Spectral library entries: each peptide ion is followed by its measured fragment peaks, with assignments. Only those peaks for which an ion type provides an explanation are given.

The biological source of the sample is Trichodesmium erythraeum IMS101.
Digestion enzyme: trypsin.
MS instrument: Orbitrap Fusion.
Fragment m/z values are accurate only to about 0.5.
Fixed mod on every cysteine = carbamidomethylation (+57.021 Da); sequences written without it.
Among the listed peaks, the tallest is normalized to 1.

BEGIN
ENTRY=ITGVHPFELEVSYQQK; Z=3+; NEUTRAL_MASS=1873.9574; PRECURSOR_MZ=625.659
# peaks
136.1 (0.451) = Y immonium
187.2 (0.426) = a2
215.2 (0.254) = b2
257.1 (0.218) = y2-H2O
258.1 (0.454) = y2-NH3
275.1 (0.289) = y2
385.2 (0.385) = y3-H2O
386.2 (0.417) = y3-NH3
403.2 (0.195) = y3
480.3 (0.268) = a5
508.2 (0.550) = b5
509.3 (0.197) = b5+i
566.3 (0.447) = y4
653.3 (1.000) = y5
654.3 (0.442) = y5+i
752.4 (0.889) = y6 or b7
881.4 (0.893) = y7 or b8
994.5 (0.333) = y8 or b9
1123.6 (0.419) = y9 or b10
1367.6 (0.387) = y11
END
How sure: near certain

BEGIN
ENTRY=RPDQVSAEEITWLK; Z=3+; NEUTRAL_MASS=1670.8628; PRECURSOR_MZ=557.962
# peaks
129.0 (0.093) = y1-H2O or a1
147.1 (0.175) = y1
159.2 (0.276) = W immonium
254.2 (0.219) = b2
260.3 (0.329) = y2
342.2 (0.098) = b6(2+)
351.2 (0.095) = b3-H2O
369.2 (0.433) = b3
370.2 (0.136) = b3+i
446.2 (0.327) = y3
469.3 (0.069) = a4
497.2 (1.000) = b4
498.3 (0.378) = b4+i
547.3 (0.627) = y4
596.3 (0.478) = b5
597.3 (0.225) = b5+i
655.3 (0.093) = a6
660.4 (0.324) = y5
661.4 (0.171) = y5+i
665.3 (0.272) = b6-H2O
683.3 (0.364) = b6
684.4 (0.170) = b6+i
737.4 (0.066) = b7-NH3
754.4 (0.427) = b7
755.4 (0.236) = b7+i
771.4 (0.109) = y6-H2O
789.4 (0.358) = y6
883.4 (0.238) = b8
900.5 (0.074) = y7-H2O
901.5 (0.095) = y7-NH3
918.5 (0.189) = y7
989.5 (0.114) = y8
1012.5 (0.197) = b9
1076.6 (0.109) = y9
END
How sure: near certain

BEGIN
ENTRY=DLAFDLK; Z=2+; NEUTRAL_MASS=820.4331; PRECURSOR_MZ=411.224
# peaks
129.1 (0.160) = y1-H2O
147.1 (0.264) = y1
201.2 (1.000) = a2
229.1 (0.237) = b2
260.2 (0.358) = y2
375.2 (0.145) = y3
447.3 (0.044) = b4
522.2 (0.093) = y4
593.3 (0.360) = y5
END
How sure: near certain